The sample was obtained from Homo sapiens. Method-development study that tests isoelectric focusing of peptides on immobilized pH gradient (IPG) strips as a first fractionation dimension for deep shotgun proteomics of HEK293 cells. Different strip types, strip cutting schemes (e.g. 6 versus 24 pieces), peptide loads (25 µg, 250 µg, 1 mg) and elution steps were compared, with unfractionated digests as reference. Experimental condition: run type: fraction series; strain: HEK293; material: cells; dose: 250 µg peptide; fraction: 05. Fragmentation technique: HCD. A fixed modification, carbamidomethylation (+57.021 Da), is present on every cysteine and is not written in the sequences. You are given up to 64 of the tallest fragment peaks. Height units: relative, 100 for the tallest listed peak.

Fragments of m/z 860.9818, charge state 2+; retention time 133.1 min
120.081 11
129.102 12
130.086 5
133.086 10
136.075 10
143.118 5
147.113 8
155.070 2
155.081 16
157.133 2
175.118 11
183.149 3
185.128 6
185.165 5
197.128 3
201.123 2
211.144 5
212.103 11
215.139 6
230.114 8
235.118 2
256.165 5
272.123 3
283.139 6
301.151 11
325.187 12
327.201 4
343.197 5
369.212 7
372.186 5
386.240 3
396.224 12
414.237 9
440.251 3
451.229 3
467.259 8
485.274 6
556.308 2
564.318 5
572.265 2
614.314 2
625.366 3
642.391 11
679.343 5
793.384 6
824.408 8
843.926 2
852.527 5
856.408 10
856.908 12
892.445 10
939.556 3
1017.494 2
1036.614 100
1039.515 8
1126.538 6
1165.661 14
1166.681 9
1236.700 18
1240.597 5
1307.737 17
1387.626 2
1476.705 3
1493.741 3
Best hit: ASAALAAEPSPLPGSLIR
ID confidence: 99%
Modified residues: none; Precursor mass error: -1.7 ppm; Explained intensity: 60%; Backbone bonds with an ion: 10 of 17; Protein match: 40S small subunit processome assembly factor 1 (FSAF1, Q8NDD1); Neutral mass: 1719.949 Da
Explained peaks:
155.081 internal PG
157.133 internal AL-28
175.118 y1
183.149 internal PL-28
185.128 internal AL
201.123 internal SL
211.144 internal PL
212.103 b3-18
230.114 b3
256.165 internal AAL
272.123 internal AAE
283.139 b4-18
301.151 b4
327.201 internal AALA
343.197 internal SAAL
386.240 a5
396.224 b5-18
414.237 b5
467.259 b6-18
485.274 b6
556.308 b7
625.366 y6-17
642.391 y6
852.527 y8
939.556 y9
1036.614 y10
1165.661 y11
1236.700 y12
1307.737 y13